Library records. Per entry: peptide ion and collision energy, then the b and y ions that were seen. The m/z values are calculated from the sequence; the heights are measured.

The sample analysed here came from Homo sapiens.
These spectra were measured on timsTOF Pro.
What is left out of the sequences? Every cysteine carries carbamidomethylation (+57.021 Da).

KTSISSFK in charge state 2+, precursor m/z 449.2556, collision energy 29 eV
[769.409, 100] "y7";[751.398, 16] "b7";[668.361, 66] "y6";[604.330, 45] "b6";[581.329, 51] "y5";[468.245, 55] "y4";[381.213, 76] "y3";[294.181, 47] "y2"

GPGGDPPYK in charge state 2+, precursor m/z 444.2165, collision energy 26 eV
[733.352, 24] "y7";[676.330, 22] "y6";[619.309, 27] "y5";[504.282, 100] "y4";[481.204, 43] "b6";[407.229, 69] "y3";[310.176, 47] "y2"

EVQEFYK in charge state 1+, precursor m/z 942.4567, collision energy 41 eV
[796.351, 49] "b6";[714.346, 20] "y5";[633.288, 49] "b5";[586.287, 100] "y4";[486.219, 34] "b4";[457.245, 39] "y3";[357.177, 48] "b3"

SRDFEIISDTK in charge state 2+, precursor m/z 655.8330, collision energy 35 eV
[1164.553, 57] "b10";[1067.526, 41] "y9";[1063.505, 53] "b9";[948.479, 57] "b8";[861.446, 36] "b7";[805.430, 54] "y7";[748.362, 53] "b6";[676.388, 50] "y6"
[635.278, 64] "b5";[363.187, 100] "y3"

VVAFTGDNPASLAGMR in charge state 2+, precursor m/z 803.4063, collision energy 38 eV
[1243.632, 52] "b13";[1189.563, 47] "y12";[1088.515, 55] "y11";[1031.494, 45] "y10";[916.467, 52] "y9";[804.389, 40] "b8";[802.424, 100] "y8";[705.371, 11] "y7"
[690.346, 37] "b7";[634.334, 74] "y6";[575.319, 33] "b6";[518.297, 23] "b5";[434.218, 64] "y4";[417.250, 46] "b4";[363.181, 30] "y3"

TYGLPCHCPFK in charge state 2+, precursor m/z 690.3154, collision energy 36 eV
[1115.512, 61] "y9";[945.407, 100] "y7";[848.354, 37] "y6";[688.324, 64] "y5";[551.265, 59] "y4";[435.224, 71] "b4";[322.140, 83] "b3"

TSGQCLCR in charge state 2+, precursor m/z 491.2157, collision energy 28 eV
[880.376, 13] "y7";[793.344, 64] "y6";[736.323, 87] "y5";[608.264, 96] "y4";[448.234, 67] "y3";[374.167, 87] "b4";[335.150, 100] "y2"

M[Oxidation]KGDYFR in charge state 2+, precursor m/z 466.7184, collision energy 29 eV
[785.394, 26] "y6";[657.299, 100] "y5";[600.278, 14] "y4";[485.251, 52] "y3";[448.186, 24] "b4"

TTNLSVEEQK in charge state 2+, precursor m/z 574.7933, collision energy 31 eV
[1047.532, 40] "y9";[946.484, 12] "y8";[832.441, 75] "y7";[719.357, 100] "y6";[632.325, 65] "y5";[533.257, 71] "y4";[430.230, 40] "b4";[317.146, 36] "b3"

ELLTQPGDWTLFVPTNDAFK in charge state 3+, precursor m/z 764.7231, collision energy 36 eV
[1401.705, 4] "b12";[1254.636, 12] "b11";[1151.609, 19] "y10";[1141.552, 20] "b10";[1040.505, 15] "b9";[1038.526, 27] "y9";[1025.518, 21] "y18^2+";[891.457, 36] "y8"
[854.425, 28] "b8";[854.422, 10] "y15^2+";[792.389, 100] "y7";[695.336, 39] "y6";[594.288, 29] "y5";[585.324, 19] "b5";[576.308, 39] "y10^2+";[396.698, 30] "y7^2+"
[365.218, 34] "y3"